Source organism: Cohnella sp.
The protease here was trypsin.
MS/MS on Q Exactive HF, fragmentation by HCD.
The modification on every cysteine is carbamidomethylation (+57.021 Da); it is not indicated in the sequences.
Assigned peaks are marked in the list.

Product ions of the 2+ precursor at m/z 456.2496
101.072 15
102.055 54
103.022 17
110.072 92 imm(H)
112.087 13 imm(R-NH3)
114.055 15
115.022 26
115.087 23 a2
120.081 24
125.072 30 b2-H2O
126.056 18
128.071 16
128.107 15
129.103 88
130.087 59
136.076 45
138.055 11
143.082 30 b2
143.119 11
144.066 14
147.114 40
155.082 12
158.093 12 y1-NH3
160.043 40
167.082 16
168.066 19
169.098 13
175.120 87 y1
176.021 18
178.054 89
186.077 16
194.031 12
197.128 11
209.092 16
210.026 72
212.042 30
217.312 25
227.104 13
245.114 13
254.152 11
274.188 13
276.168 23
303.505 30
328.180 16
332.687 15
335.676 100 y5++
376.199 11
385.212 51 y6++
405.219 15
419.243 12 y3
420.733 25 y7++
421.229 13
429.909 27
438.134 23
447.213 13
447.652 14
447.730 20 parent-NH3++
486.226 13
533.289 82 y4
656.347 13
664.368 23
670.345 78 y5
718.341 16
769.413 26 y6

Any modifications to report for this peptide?
Nope.

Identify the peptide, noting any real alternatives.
{"AAVHNLMR": "99%"}

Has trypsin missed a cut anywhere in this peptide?
Zero missed sites.

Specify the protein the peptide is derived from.
Cell division protein FtsA (ftsA, A0ABT6TKV4, Cohnella hashimotonis), residues 164 to 171.

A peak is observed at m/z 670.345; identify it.
The annotation at m/z 670.345 is y5, which stands for the last 5 residues (HNLMR), charge 1+.

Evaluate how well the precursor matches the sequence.
m/z (calc) = 456.2476; error = +4.3 ppm.